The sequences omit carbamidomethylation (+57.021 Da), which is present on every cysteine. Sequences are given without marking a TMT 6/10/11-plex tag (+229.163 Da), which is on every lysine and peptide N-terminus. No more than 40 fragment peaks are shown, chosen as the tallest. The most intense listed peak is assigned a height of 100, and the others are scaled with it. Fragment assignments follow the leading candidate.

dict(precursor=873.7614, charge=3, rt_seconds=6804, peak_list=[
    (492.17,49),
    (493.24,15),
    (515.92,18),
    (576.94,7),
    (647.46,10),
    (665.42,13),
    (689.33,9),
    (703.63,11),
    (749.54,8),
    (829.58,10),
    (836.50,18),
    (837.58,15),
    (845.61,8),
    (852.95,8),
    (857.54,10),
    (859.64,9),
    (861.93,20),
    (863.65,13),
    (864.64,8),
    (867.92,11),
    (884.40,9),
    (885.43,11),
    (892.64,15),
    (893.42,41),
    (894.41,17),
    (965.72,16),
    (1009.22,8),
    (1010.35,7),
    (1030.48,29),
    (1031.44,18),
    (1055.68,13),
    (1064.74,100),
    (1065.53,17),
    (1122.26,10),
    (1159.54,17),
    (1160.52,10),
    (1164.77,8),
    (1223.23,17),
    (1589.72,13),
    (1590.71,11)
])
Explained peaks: b2 492.17, b2 iso1 493.24, y9++ 515.92, b10-H2O++ 665.42, y6 689.33, y7 836.50, parent-H2O+++ 867.92, b6 884.40, b14++ 892.64, y8 893.42, y8 iso1 894.41, b15++ 965.72, b16++ 1009.22, y9 1030.48, y9 iso1 1031.44, y19-H2O++ 1055.68, y19++ 1064.74, y20++ 1122.26, y10 1159.54, y10 iso1 1160.52, b20++ 1223.23, b12 1589.72, b12 iso1 1590.71
Interpretation: FDAGTYTCTTLEHGFSQTVVR (prob. 0.99)
Modified residues: only the fixed ones
Calculated monoisotopic mass: 2618.2638 Da
Error: -0.5 ppm
Explained intensity: 72%
Bond coverage: 10 of 20
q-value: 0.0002
Species: Homo sapiens
Measured neutral mass: 2618.262 Da

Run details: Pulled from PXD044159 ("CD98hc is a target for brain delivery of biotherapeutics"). Sampled organism(s): Homo sapiens. Protein digestion was performed with trypsin. Acquisition details: instrument Orbitrap Fusion, fragmentation CID. The fragment scans are low resolution (about ±0.5 m/z).